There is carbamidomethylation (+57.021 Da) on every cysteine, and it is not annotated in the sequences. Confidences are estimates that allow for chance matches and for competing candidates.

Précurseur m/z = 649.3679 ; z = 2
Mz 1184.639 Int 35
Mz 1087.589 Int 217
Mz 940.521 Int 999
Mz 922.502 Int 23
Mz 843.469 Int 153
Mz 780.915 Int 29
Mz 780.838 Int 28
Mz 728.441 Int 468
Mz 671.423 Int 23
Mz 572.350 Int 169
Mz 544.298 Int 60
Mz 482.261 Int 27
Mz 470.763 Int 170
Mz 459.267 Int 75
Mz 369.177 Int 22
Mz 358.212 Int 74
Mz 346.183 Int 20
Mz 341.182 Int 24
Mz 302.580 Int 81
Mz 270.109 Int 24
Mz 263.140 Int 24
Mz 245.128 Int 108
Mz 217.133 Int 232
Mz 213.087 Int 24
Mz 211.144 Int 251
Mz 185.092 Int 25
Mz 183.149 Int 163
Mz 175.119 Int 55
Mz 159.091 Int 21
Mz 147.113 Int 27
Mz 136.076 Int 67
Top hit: LPFPDGVLINGR
Assignment confidence: 0.70
Next best: LPFPDGVIINGR - 0.30
I/L variants: identical fragment masses.
Neutral mass: 1296.721 Da
Peak identities, taking the likeliest candidate: 175.119 is y1, 346.183 is y3, 459.267 is y4, 572.350 is y5, 671.423 is y6, 728.441 is y7, 843.469 is y8, 940.521 is y9, 470.763 is y9++, 1087.589 is y10, 544.298 is y10++, 1184.639 is y11, 211.144 is b2, 358.212 is b3, 922.502 is y9-H2O, 183.149 is a2, 185.092 is internal-PD-CO, 213.087 is internal-PD, 217.133 is internal-PF-CO, 245.128 is internal-PF, 270.109 is internal-PDG, 369.177 is internal-PDGV, 482.261 is internal-PDGVL

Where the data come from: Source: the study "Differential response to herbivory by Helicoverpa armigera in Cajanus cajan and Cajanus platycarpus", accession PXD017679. Sample organism: Cajanus cajan. Leaf proteomes of pod borer susceptible Cajanus cajan and resistant wild relative Cajanus platycarpus are compared after Helicoverpa armigera herbivory. The design likely includes control and herbivore-fed leaves at time points such as 96 h. Sample conditions: material: leaf. Enzyme: trypsin. These spectra were measured on Q Exactive HF.